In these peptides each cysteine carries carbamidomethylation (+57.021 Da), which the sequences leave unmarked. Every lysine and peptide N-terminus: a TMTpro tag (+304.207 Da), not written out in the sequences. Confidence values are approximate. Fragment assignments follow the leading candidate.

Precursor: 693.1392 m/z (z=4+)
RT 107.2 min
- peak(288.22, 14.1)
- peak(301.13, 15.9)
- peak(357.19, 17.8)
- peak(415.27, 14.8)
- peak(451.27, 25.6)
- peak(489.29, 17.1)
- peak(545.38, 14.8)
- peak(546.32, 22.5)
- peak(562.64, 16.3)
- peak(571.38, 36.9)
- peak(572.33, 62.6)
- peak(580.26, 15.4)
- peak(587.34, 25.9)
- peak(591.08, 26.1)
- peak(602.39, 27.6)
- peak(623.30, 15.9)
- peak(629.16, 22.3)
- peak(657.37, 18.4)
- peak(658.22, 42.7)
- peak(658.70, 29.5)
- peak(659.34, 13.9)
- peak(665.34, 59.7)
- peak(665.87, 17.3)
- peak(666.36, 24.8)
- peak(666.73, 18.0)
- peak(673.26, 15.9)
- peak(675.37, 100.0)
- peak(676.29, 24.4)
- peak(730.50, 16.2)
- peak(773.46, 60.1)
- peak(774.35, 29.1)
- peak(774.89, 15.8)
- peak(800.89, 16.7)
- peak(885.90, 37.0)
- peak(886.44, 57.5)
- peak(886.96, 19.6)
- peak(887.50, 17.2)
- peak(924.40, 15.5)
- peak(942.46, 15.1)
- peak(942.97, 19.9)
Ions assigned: 288.22 -> y2, 587.34 -> y5, 658.22 -> y6, 773.46 -> y7, 886.44 -> y8, 489.29 -> b2, 602.39 -> b3, 730.50 -> b4, 665.34 -> b9²⁺, 800.89 -> b12²⁺, 885.90 -> b14²⁺, 942.97 -> b15²⁺, 774.35 -> y7 M+1
Proposed peptide: LALQEQDQVAAELGLLDADALLR - 0.90
Modified residues: only the fixed ones | Formula: C115[13C]7H206N30[15N]2O40 | Mass error: +1.2 ppm | Matched intensity: 39% | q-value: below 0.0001 | Protein match: Bifunctional uridylyltransferase/uridylyl-removing enzyme (glnD, A0A291QGY9) | Residues: 250-272 | Protein's organism: Streptomyces formicae

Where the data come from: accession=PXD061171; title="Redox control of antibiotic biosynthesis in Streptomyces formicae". Sample: Streptomyces formicae. Conditions of this sample: material: whole-cell biomass; medium: SFM agar; time: 5 days growth. Protease: trypsin. Spectra were acquired by CID fragmentation; the instrument was Orbitrap Eclipse. MS2 resolution: low (0.5 m/z tolerance).